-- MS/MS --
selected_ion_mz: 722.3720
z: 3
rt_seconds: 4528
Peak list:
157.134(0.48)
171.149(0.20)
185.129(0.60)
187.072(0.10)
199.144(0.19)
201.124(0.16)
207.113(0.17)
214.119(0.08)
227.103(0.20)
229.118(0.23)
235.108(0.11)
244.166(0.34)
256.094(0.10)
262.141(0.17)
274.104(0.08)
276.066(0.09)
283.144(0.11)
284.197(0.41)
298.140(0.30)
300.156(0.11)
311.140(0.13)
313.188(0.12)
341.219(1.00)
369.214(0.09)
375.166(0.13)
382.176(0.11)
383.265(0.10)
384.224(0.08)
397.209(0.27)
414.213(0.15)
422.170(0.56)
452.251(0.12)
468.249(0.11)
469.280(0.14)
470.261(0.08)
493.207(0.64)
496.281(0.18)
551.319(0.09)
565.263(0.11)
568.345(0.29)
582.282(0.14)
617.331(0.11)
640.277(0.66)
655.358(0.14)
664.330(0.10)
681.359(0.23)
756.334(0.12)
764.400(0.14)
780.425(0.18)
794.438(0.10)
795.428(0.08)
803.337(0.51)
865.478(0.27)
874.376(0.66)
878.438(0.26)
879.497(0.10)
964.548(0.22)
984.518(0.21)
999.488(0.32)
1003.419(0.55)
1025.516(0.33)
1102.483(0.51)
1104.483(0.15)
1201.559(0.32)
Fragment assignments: 262.141 = y2 +DK, 422.170 = y3 +C[Carbamidomethyl], 493.207 = y4 +A, 640.277 = y5 +F, 803.337 = y6 +Y, 874.376 = y7 +A, 1003.419 = y8 +E, 1102.483 = y9 +V, 1201.559 = y10 +V, 185.129 = b2 +AI, 284.197 = b3 +V, 383.265 = b4 +V, 568.345 = b6 +NA, 794.438 = b8 +PE, 865.478 = b9 +A, 964.548 = b10 +V, 551.319 = b6-NH3, 157.134 = a2, 171.149 = int(VV-CO), 199.144 = int(VV), 201.124 = int(VE-CO), 207.113 = int(AY-CO), 214.119 = int(VN), 227.103 = int(PE), 229.118 = int(VE), 235.108 = int(AY), 276.066 = int(C[Carbamidomethyl]D), 283.144 = int(YF-CO), 298.140 = int(APE), 300.156 = int(EAV), 311.140 = int(YF), 313.188 = int(VVN), 382.176 = int(AYF), 384.224 = int(VVNA), 397.209 = int(PEAV)
Proposed sequence: AIVVNAPEAVVVEAYFAC[Carbamidomethyl]DK, 0.99
Formula: C98H153N23O30S
Intensity explained: 65%
Cleavages seen: 15 of 19
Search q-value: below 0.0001
Precursor neutral mass: 2164.094 Da
Order not fixed by the main ion series: A1-I2, N5-A6, P7-E8, D19-K20
Likely interfering peptide: ADSFFNFFEPPK, charge 2, m/z 723.34; its peaks: 187.072 = b2, 244.166 = y2, 274.104 = b3, 341.219 = y3, 470.261 = y4, 617.331 = y5, 764.400 = y6, 878.438 = y7, 1025.516 = y8

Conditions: The proteins underwent trypsin digestion. The method of fragmentation was HCD.